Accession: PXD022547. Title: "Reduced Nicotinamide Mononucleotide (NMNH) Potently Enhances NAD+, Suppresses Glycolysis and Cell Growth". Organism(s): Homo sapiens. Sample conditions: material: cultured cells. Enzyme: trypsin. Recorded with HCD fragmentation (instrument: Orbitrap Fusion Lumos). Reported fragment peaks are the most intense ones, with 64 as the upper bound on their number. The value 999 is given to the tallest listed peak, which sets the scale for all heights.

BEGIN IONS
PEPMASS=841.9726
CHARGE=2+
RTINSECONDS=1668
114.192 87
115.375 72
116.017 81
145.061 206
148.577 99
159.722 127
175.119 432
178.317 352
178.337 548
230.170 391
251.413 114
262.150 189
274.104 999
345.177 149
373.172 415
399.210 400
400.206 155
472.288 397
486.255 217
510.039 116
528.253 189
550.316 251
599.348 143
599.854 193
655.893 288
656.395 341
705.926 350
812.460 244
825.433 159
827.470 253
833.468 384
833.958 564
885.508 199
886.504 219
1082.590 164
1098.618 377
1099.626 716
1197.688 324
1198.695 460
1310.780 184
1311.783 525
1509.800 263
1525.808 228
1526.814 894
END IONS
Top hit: SGEVLVNVK(+229.16)EHSR
How sure: almost certain
Runners-up: none
PTMs: a TMT 6/10/11-plex tag on K9; Theoretical neutral mass: 1681.9314 Da; Intensity explained: 47%; Bonds covered: 10 of 12; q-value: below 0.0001; Precursor neutral mass: 1681.931 Da; Residues the ladder does not order: S1-G2, N7-V8
Marked peaks:
mz,ion
145.06,b2
175.12,y1
230.17,intact tag
262.15,y2
274.10,b3
345.18,a4
373.17,b4
399.21,y3
486.26,b5
528.25,y4
599.35,y8++
599.85,y8++ iso1
655.89,y9++
656.40,y9++ iso1
885.51,y5
886.50,y5 iso1
1098.62,y7
1197.69,y8
1198.70,y8 iso1
1310.78,y9